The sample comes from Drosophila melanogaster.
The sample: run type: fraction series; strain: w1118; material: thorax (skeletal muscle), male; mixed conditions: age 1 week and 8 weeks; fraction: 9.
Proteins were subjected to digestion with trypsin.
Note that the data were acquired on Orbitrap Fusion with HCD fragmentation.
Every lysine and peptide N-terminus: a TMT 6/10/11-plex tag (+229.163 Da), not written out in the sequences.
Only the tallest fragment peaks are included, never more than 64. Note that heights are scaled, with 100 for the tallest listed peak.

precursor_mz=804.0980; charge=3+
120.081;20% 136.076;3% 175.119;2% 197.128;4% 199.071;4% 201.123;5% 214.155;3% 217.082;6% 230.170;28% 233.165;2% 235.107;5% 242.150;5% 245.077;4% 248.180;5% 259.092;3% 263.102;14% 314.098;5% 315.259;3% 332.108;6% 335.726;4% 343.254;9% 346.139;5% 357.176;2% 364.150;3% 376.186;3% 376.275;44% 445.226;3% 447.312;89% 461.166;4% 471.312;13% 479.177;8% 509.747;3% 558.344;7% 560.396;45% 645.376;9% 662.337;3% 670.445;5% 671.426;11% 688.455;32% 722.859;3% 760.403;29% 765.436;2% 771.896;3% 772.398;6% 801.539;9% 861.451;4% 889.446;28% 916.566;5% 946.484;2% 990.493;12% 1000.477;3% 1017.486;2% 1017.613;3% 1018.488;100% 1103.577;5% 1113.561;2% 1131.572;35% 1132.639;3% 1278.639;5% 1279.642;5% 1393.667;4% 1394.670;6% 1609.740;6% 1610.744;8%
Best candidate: LQSSDEEIFDTDIQIAK (99%)
Theoretical neutral mass: 2409.2681 Da | Precursor error: +1.7 ppm | Matched intensity: 92% | From protein: GEO01111p1 (SkpA, O77430)
Peak assignments: Imm-F at 120.081, internal DT-H2O at 199.071, internal IQ-CO at 214.155, internal DT at 217.082, whole tag at 230.170, internal FD-CO at 235.107, internal IQ at 242.150, internal DE at 245.077, internal EE at 259.092, internal FD at 263.102, internal SDE-H2O at 314.098, a1 at 315.259, internal SDE at 332.108, b1 at 343.254, internal FDT-H2O at 346.139, internal DIQ at 357.176, internal FDT at 364.150, internal IFD at 376.186, y1 at 376.275, y2 at 447.312, b2 at 471.312, internal FDTD at 479.177, b3 at 558.344, y3 at 560.396, b4 at 645.376, y4-H2O at 670.445, y4-NH3 at 671.426, y4 at 688.455, b5 at 760.403, y5 at 801.539, a6 at 861.451, b6 at 889.446, y6 at 916.566, a7 at 990.493, b7-H2O at 1000.477, y7 at 1017.613, b7 at 1018.488, a8 at 1103.577, b8-H2O at 1113.561, b8 at 1131.572, y8 at 1132.639, b9 at 1278.639, b9 iso1 at 1279.642, b10 at 1393.667, b10 iso1 at 1394.670, b12 at 1609.740, b12 iso1 at 1610.744